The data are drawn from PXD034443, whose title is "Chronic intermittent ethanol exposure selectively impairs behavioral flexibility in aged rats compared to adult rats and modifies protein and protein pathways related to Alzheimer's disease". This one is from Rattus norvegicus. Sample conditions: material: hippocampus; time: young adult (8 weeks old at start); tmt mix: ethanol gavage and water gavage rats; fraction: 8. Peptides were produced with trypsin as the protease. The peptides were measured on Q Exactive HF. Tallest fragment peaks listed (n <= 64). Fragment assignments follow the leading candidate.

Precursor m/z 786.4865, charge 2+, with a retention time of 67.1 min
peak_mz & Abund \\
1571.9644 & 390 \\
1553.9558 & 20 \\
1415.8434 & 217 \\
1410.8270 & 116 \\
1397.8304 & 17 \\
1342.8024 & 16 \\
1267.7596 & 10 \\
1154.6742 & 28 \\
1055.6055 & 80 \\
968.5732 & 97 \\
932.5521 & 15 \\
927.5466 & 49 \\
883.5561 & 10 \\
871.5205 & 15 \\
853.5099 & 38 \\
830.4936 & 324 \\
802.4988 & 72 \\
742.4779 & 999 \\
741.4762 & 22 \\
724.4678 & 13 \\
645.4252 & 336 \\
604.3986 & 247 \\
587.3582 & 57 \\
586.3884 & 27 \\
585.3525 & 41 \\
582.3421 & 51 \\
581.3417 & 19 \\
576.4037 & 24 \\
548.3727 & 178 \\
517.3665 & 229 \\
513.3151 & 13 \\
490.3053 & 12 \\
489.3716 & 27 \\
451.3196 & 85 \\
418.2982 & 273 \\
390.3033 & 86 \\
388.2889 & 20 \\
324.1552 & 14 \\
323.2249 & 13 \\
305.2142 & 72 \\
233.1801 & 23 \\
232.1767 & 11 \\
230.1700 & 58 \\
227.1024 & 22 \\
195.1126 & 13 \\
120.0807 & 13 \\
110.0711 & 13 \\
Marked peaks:
y1+ +K[TMTpro] 451.3196
y2+ +P 548.3727
y3+ +P 645.4252
y4+ +P 742.4779
y5+ +E 871.5205
y6+ +P 968.5732
y7+ +S 1055.6055
y8+ +V 1154.6742
b1+ +[TMTpro]-L 418.2982
b2+ +V 517.3665
b3+ +S 604.3986
b5+ +PE 830.4936
b6+ +P 927.5466
y4-H2O+ 724.4678
y5-H2O+ 853.5099
b3-H2O+ 586.3884
a1+ 390.3033
a2+ 489.3716
a3+ 576.4037
a5+ 802.4988
prec+ 1571.9644
internal PP 195.1126
internal PE 227.1024
internal PEP 324.1552
whole tag 305.2142
Peptide: [TMTpro]-LVSPEPPPK[TMTpro] (confidence 99%)
PTMs: a TMTpro tag on the N-terminus and a TMTpro tag on K9 | Monoisotopic mass: 1570.9580 Da | Intensity explained: 83% | Backbone bonds with an ion: 8 of 8 | Taxon: Rattus norvegicus | Observed mass: 1570.958 Da | Order not fixed by the main ion series: none